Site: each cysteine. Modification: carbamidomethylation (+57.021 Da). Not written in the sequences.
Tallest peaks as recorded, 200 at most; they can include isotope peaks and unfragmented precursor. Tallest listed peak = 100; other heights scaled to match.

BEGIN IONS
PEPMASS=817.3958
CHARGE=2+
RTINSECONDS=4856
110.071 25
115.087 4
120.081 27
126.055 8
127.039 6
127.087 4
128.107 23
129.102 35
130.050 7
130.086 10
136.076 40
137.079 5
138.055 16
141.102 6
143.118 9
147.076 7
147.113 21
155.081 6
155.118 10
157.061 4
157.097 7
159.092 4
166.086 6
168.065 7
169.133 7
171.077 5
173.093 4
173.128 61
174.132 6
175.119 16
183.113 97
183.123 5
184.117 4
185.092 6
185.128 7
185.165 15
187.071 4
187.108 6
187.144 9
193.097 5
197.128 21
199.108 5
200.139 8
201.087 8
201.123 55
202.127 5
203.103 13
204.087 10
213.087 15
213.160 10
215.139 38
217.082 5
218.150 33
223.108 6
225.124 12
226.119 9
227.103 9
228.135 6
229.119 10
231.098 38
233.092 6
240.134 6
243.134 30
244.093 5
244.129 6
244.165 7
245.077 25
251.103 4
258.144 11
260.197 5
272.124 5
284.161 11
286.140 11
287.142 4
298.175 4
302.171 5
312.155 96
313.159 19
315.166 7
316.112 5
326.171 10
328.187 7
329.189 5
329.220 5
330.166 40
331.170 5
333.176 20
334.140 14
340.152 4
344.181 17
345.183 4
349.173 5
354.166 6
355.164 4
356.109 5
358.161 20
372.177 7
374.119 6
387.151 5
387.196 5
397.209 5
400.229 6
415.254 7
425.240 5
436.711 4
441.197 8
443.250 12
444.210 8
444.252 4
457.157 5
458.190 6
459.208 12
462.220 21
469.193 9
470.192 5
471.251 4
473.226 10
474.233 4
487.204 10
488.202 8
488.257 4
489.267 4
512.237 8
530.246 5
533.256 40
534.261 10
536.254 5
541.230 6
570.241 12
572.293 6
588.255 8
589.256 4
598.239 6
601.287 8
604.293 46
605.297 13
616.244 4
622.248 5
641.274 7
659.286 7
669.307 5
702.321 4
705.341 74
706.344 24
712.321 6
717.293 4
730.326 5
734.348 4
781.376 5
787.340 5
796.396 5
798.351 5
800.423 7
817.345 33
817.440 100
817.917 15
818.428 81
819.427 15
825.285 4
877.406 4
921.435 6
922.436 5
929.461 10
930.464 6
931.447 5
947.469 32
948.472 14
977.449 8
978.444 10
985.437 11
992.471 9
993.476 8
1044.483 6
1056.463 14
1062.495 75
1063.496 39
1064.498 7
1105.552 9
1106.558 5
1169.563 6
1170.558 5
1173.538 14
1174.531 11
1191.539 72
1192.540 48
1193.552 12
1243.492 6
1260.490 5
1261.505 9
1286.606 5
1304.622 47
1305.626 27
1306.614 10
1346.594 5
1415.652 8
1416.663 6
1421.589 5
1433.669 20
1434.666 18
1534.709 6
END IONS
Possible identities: {"VTELEDELTAAEDAK": "high"}
Modifications: none; Molecular formula: C68H112N16O30; Bond coverage: 13 of 14; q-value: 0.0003; Species: Bos taurus; Neutral mass: 1632.777 Da; Termini: one end was not made by the enzyme
Peak labels: 183.11 b2-H2O, 312.16 b3-H2O, 1062.50 y10, 705.34 y7, 1191.54 y11, 173.13 a2, 201.12 b2, 1192.54 y11 13C, 1304.62 y12, 604.29 y6, 330.17 b3, 533.26 y5, 1063.50 y10 13C, 231.10 int TE, 215.14 int LT, 129.10 y1-H2O, 218.15 y2, 947.47 y9, 243.13 int EL, 1305.63 y12 13C, 245.08 int ED, 706.34 y7 13C, 462.22 y4, 147.11 y1, 197.13 int LT-H2O, 1433.67 y13, 333.18 y3, 358.16 int LED, 313.16 b3-H2O 13C, 1434.67 y13 13C, 344.18 int TEL, 213.09 int TE-H2O, 948.47 y9 13C, 203.10 int TE-CO, 605.30 y6 13C, 1193.55 y11 13C2, 443.25 b4, 225.12 int EL-H2O, 459.21 int DELT, 487.20 int ELED, 534.26 y5 13C, 473.23 int TELE, 130.09 y1-NH3, 326.17 int TEL-H2O, 187.14 int LT-CO, 226.12 int TAA-H2O, 444.21 y4-H2O, 1415.65 y13-H2O, 200.14 y2-H2O, 201.09 int AE, 315.17 y3-H2O, 415.25 a4, 1064.50 y10 13C2, 372.18 int ELE, 1534.71 y14, 1044.48 y10-H2O, 374.12 int EDE, 1416.66 y13-H2O 13C, 244.13 int TAA, 155.08 int TA-H2O, 572.29 b5, 354.17 int ELE-H2O, 174.13 a2 13C, 217.08 int ED-CO, 425.24 b4-H2O, 272.12 int AAE, 331.17 b3 13C, 316.11 int AED, 202.13 b2 13C, 387.15 int AAED, 356.11 int EDE-H2O, 302.17 a3, 669.31 b6-H2O, 798.35 b7-H2O, 1286.61 y12-H2O, 444.25 b4 13C, 173.09 int TA, 474.23 int TELE 13C, 184.12 b2-H2O 13C, 345.18 int TEL 13C, 340.15 int LED-H2O, 187.07 int DA

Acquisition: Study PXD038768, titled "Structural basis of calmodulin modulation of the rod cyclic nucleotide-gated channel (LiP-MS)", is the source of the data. Origin (species): Bos taurus. Conditions of this sample: material: rod outer segment membranes. Digestion protease: trypsin. Fragment spectra were generated by HCD and measured on Orbitrap Exploris 480.